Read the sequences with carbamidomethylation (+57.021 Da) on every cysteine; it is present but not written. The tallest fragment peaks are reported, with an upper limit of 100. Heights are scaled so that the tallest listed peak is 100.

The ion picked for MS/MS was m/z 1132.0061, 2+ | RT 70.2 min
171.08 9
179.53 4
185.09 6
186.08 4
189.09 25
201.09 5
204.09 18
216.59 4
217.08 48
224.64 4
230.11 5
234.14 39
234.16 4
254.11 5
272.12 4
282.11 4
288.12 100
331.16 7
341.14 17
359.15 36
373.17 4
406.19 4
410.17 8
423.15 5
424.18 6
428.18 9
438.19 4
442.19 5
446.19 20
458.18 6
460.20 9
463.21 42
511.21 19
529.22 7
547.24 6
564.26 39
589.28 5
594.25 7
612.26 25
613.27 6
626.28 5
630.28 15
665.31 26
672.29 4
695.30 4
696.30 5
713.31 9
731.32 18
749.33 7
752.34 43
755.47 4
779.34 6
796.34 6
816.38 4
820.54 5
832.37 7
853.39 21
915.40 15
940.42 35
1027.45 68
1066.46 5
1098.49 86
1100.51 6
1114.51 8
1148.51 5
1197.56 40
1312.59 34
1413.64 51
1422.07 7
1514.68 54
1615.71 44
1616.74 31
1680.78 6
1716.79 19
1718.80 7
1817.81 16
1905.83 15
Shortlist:
- SEAASTTTTTDVASSTSTTGGDSK [high]
Modifications: none | Elemental formula: C87H147N25O45 | Theoretical neutral mass: 2261.9983 Da | Precursor error: -0.3 ppm | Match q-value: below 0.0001 | Protein: UV excision repair protein RAD23 (TRIADDRAFT_58050, B3S2J7)
Peak labels:
288.12,b3
1098.49,y12
1027.45,y11
1514.68,y16
1413.64,y15
217.08,b2
1615.71,y17
752.34,y8
463.21,y5
1197.56,y13
234.14,y2
564.26,y6
359.15,b4
940.42,y10
1312.59,y14
665.31,y7
189.09,a2
853.39,y9
446.19,b5
1716.79,y18
731.32,b8-18
341.14,b4-18
1817.81,y19
630.28,b7-18
428.18,b5-18
529.22,b6-18
331.16,y3-18
832.37,b9-18
749.33,b8
547.24,b6
1066.46,b11
254.11,internal EAA-18
201.09,internal EA
230.11,internal AAS
272.12,internal EAA
406.19,y4
373.17,internal DVAS

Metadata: The specimen is from Trichoplax sp. H2. Sample conditions: material: whole animals. Protease for the digest: trypsin. The spectra come from Q Exactive, and fragmentation was by HCD.